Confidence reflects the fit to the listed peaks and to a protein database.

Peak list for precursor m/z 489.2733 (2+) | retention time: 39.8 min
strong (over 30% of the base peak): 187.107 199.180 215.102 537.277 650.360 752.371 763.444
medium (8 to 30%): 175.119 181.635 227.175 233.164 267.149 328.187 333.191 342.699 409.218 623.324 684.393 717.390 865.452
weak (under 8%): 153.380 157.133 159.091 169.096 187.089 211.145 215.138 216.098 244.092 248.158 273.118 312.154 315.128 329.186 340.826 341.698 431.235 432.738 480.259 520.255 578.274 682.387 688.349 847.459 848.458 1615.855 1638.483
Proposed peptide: DVILQSFR, probability 99%
Mods: none
Formula: C44H72N12O13
Calculated monoisotopic mass: 976.5342 Da
Error: -2.2 ppm
Share of listed intensity explained: 62%
Backbone bonds with an ion: 5 of 7
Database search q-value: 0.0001
Taxon: Saccharomyces cerevisiae
Observed mass: 976.532 Da
Residues the ladder does not order: D1-V2, S6-F7
Fragment assignments: 175.119: y1+ | 409.218: y3+ | 537.277: y4+ | 650.360: y5+ | 763.444: y6+ | 215.102: b2+ | 328.187: b3+ | 520.255: y4-NH3+ | 187.107: a2+ | 199.180: internal IL-CO | 216.098: internal QS | 227.175: internal IL

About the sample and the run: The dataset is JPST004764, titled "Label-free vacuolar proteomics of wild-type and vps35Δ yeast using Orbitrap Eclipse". Material from Saccharomyces cerevisiae was analysed. The sample: strain: BY4741; material: isolated vacuoles; genotype: vps35 deletion; time: stationary phase. Protease used: trypsin. Fragment spectra were generated by HCD and measured on Orbitrap Eclipse.